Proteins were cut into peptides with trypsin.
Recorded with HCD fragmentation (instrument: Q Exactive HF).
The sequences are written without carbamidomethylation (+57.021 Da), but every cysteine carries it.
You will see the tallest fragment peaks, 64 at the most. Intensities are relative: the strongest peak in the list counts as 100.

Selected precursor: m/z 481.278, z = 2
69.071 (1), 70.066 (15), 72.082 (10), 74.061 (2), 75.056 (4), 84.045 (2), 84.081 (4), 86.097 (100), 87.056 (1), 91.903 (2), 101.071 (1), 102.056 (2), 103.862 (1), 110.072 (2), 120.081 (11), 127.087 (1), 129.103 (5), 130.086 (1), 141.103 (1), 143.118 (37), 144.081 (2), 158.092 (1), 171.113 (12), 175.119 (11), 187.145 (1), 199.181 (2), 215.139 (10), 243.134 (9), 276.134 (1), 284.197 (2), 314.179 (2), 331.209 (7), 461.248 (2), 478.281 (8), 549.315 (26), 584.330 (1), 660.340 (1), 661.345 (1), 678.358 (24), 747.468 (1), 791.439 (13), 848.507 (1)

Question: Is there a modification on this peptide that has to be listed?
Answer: The answer is no.

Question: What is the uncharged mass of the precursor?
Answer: Neutral mass: 960.541 Da; formula: (m/z − 1.00728) × 2.

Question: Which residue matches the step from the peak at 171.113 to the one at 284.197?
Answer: The step is 113.084; leucine or isoleucine (L/I) has residue mass 113.084 and matches it.

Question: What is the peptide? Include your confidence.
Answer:
#1 GIIEAFGVR (confidence 99%)

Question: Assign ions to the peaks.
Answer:
- immonium L/I, 86.10
- a2, 143.12
- y5, 549.32
- y6, 678.36
- y7, 791.44
- b2, 171.11
- y1, 175.12
- immonium F, 120.08
- int. IE-CO, 215.14
- immonium V, 72.08
- int. IE, 243.13
- y4, 478.28
- y3, 331.21
- y3-NH3, 314.18
- immonium E-H2O, 84.05
- y4-NH3, 461.25
- b3, 284.20
- immonium E, 102.06
- int. AFG, 276.13
- y1-NH3, 158.09

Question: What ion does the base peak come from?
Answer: The ion immonium L/I gives the peak at m/z 86.097; it corresponds to the immonium ion of leucine or isoleucine.

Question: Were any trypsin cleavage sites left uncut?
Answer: No missed sites.